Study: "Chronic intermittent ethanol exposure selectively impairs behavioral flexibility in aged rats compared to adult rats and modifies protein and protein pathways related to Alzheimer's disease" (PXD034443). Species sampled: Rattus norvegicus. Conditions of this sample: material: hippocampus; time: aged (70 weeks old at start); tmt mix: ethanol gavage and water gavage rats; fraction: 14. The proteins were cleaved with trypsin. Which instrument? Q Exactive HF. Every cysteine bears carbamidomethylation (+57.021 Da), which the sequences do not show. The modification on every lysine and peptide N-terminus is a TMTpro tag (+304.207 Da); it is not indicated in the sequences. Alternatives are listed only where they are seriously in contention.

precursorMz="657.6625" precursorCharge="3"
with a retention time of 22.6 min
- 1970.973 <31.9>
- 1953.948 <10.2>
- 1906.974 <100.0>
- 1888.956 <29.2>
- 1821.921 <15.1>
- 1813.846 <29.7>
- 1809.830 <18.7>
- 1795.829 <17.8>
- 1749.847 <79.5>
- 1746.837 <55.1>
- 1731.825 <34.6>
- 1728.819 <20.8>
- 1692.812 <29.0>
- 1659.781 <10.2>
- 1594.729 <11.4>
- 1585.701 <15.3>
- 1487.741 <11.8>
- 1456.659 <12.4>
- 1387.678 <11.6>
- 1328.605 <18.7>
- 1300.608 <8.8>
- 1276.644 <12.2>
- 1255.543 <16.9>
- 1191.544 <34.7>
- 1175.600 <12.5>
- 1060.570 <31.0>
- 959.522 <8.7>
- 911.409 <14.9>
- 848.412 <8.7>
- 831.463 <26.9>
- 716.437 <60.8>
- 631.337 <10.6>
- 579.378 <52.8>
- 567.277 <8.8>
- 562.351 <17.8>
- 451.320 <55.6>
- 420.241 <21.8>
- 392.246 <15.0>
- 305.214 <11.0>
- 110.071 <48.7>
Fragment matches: 451.320 -> y1 +K; 579.378 -> y2 +Q; 716.437 -> y3 +H; 831.463 -> y4 +D; 959.522 -> y5 +Q; 1060.570 -> y6 +T; 1175.600 -> y7 +D; 1276.644 -> y8 +T; 420.241 -> b1 +D; 567.277 -> b2 +M[Oxidation]; 911.409 -> b5 +QTD; 1255.543 -> b8 +TQD; 562.351 -> y2-NH3; 1387.678 -> y9-NH3; 1487.741 -> y10-CH4SO; 631.337 -> b3-CH4SO; 1191.544 -> b8-CH4SO; 1328.605 -> b9-CH4SO; 1456.659 -> b10-CH4SO; 392.246 -> a1; 1970.973 -> precursor; 110.071 -> imm(H); 305.214 -> intact tag
Best hit: DM[Oxidation]QTDTQDHQK
ID confidence: almost certain
Modified residues: oxidation on M2; Monoisotopic mass: 1969.9660 Da; Precursor error: -0.2 ppm; Intensity explained: 53%; Bond coverage: 10 of 10; Species: Rattus norvegicus; Measured neutral mass: 1969.966 Da